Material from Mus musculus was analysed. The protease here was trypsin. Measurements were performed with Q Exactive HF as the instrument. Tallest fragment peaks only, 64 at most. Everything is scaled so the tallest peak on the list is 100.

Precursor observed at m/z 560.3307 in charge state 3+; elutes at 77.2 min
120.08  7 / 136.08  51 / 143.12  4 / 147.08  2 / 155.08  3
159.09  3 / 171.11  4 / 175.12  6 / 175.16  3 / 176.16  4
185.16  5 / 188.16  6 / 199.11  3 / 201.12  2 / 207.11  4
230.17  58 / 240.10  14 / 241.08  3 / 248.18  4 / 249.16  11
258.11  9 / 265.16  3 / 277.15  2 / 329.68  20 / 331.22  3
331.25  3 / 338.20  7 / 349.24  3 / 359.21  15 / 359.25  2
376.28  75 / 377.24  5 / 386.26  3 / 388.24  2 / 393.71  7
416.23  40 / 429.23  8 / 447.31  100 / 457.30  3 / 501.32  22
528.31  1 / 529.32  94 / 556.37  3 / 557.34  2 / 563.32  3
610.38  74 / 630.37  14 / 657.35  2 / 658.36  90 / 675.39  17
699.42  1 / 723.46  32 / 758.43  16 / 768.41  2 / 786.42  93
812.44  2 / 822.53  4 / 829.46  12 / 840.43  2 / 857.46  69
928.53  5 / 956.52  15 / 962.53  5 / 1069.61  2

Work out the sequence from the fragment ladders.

A precursor at m/z 560.3307 with charge 3+ means a neutral mass of 1677.970 Da.

The y ladder begins at 19.018 (water plus a proton) and is read from the C-terminus:
y1 376.28: +357.26 = K(+229.16)
y2 447.31: +71.03 = A
y3 610.38: +163.07 = Y
y4 723.46: +113.08 = L/I
y5 822.53: +99.07 = V
Last y ion to MH+: 856.45 = residues left unassigned

b ladder from the N-terminus, baseline proton = 1.007:
b1 359.21: +358.20 = E with the terminal +229.16
b2 416.23: +57.02 = G
b3 529.32: +113.09 = L/I
b4 658.36: +129.04 = E
b5 786.42: +128.06 = Q
b6 857.46: +71.04 = A
b7 956.52: +99.06 = V
b8 1069.61: +113.09 = L/I
From the last b ion up to MH+ less water: 591.36 = residues left unassigned

With a calculated mass of 1677.971 Da, (tmt)-EGLEQAVLYAK(tmt) is the matched peptide. Telling L from I takes more than these masses.

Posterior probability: 0.99
Peak labels: 136.08 (immonium Y), 143.12 (int(GL-CO)), 171.11 (int(GL)), 230.17 (intact tag), 240.10 (int(EQ-H2O)), 249.16 (int(LY-CO)), 258.11 (int(EQ)), 277.15 (int(LY)), 331.22 (a1), 359.21 (b1), 359.25 (y1-NH3), 376.28 (y1), 388.24 (a2), 416.23 (b2), 447.31 (y2), 501.32 (a3), 529.32 (b3), 610.38 (y3), 630.37 (a4), 658.36 (b4), 723.46 (y4), 758.43 (a5), 768.41 (b5-H2O), 786.42 (b5), 822.53 (y5), 829.46 (a6), 840.43 (b6-NH3), 857.46 (b6), 928.53 (a7), 956.52 (b7), 1069.61 (b8)